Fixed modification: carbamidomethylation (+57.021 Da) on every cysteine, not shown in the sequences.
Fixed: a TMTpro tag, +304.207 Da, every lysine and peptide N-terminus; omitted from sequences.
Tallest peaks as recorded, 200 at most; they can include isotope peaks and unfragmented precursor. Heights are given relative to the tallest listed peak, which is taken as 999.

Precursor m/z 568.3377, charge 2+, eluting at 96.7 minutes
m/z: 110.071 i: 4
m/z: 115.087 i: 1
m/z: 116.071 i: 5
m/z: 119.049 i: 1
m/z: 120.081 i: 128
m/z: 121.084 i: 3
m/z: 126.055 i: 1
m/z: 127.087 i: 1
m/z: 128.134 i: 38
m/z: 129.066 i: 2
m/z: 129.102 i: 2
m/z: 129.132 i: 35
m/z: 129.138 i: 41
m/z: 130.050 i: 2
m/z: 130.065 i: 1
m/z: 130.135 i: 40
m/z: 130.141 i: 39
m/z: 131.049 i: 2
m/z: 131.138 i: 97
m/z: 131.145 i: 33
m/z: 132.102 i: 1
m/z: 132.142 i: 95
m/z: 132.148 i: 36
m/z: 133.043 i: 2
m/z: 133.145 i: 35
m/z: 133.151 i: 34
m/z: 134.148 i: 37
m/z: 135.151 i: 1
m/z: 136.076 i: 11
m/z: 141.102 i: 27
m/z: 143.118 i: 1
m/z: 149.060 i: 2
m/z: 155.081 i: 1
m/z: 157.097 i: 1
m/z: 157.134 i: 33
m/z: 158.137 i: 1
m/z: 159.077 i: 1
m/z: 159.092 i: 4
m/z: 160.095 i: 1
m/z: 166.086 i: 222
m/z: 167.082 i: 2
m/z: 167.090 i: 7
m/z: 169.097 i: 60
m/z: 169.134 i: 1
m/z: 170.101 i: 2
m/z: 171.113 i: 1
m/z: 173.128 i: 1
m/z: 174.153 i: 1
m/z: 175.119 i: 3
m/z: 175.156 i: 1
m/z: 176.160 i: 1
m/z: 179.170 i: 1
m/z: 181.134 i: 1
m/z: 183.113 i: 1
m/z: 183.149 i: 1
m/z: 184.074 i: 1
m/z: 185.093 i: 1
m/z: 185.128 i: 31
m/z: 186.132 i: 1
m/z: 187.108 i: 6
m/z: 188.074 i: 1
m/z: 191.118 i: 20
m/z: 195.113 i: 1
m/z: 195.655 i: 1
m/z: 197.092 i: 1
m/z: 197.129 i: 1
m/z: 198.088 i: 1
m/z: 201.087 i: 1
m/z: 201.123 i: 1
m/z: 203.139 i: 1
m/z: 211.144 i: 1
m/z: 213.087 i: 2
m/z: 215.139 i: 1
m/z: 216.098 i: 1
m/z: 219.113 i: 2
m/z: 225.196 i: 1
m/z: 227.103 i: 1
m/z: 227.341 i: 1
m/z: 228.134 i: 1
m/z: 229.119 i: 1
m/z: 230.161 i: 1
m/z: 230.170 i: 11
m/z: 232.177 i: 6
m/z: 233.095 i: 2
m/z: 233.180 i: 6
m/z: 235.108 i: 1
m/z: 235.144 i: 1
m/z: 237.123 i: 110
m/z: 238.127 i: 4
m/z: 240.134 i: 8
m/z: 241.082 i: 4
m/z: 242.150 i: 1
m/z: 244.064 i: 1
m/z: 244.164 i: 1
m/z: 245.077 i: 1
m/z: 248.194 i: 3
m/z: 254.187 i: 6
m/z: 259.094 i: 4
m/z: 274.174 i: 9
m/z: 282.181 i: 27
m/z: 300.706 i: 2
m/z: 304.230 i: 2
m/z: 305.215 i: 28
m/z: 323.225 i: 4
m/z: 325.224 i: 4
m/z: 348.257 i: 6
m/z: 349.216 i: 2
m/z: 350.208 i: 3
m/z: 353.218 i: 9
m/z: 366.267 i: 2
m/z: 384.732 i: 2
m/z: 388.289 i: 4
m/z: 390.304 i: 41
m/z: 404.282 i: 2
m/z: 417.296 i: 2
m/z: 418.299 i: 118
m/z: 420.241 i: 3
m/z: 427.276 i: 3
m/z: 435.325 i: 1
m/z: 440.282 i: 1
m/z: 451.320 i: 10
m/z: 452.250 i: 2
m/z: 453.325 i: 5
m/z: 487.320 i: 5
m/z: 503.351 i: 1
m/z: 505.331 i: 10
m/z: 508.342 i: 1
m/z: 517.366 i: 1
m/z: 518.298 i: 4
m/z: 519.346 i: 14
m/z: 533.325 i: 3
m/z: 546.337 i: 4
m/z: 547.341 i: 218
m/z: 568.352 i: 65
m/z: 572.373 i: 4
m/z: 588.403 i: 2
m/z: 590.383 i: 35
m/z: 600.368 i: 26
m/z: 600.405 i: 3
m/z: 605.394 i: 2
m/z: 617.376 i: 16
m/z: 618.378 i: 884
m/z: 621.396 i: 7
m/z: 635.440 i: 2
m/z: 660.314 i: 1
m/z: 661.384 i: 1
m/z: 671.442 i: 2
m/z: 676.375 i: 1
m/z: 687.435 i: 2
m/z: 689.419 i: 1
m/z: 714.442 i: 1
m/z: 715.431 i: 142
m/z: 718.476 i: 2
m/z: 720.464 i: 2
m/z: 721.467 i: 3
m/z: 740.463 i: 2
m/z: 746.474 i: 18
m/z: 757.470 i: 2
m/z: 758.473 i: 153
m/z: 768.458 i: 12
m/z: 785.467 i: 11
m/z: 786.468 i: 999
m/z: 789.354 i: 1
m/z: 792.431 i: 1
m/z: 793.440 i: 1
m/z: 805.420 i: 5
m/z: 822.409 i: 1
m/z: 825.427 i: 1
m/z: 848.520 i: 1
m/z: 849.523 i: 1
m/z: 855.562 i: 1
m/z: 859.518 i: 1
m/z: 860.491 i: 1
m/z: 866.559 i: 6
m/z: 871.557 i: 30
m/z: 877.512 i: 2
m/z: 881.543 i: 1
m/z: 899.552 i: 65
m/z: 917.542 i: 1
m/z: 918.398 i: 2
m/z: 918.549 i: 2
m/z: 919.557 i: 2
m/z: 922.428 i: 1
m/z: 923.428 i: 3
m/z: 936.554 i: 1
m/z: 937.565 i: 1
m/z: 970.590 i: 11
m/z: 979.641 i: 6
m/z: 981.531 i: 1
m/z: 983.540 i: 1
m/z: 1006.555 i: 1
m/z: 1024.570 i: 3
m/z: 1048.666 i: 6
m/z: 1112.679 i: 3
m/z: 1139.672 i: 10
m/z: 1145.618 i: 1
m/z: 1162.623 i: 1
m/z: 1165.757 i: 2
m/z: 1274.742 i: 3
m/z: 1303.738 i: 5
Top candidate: IEAPALAF (very high)
Mods: only the fixed ones | Calculated monoisotopic mass: 1134.6610 Da | From protein: Volume-regulated anion channel subunit LRRC8A (Lrrc8a, Q4V8I7) | Position in protein: 483-490 | Species: Rattus norvegicus | Specificity: one end was not made by the enzyme | Order taken from the database: none
Interpreted peaks: imm. F 120.081 | imm. F iso1 121.084 | reporter ion 128.134 | reporter ion 129.132 | reporter ion 129.138 | reporter ion 130.135 | reporter ion 130.141 | reporter ion 131.138 | reporter ion 131.145 | reporter ion 132.142 | reporter ion 132.148 | reporter ion 133.145 | reporter ion 133.151 | reporter ion 134.148 | reporter ion 135.151 | int AP-CO 141.102 | int AL-CO 157.134 | int AL-CO iso1 158.137 | y1 166.086 | y1 iso1 167.090 | int AP 169.097 | int AP iso1 170.101 | int AL 185.128 | int AL iso1 186.132 | int EA 201.087 | y2-H2O 219.113 | y2 237.123 | y2 iso1 238.127 | int APA 240.134 | int PAL 282.181 | cleaved tag 305.215 | y3 350.208 | int APAL 353.218 | a1 390.304 | b1 418.299 | y5 518.298 | a2 519.346 | b2 547.341 | a3 590.383 | b3-H2O 600.368 | b3 618.378 | a4 687.435 | b4 715.431 | a5 758.473 | b5-H2O 768.458 | b5 786.468 | a6 871.557 | b6-H2O 881.543 | b6 899.552 | b7 970.590

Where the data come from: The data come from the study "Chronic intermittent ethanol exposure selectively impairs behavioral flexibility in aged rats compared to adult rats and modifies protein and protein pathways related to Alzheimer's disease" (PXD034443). Species: Rattus norvegicus. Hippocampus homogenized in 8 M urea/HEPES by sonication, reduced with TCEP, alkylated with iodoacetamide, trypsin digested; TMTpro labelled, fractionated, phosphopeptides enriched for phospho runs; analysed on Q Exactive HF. Sample conditions: material: hippocampus; time: aged (70 weeks old at start); tmt mix: ethanol gavage and water gavage rats; fraction: 3. Cleavage enzyme: trypsin. Source instrument: Q Exactive HF.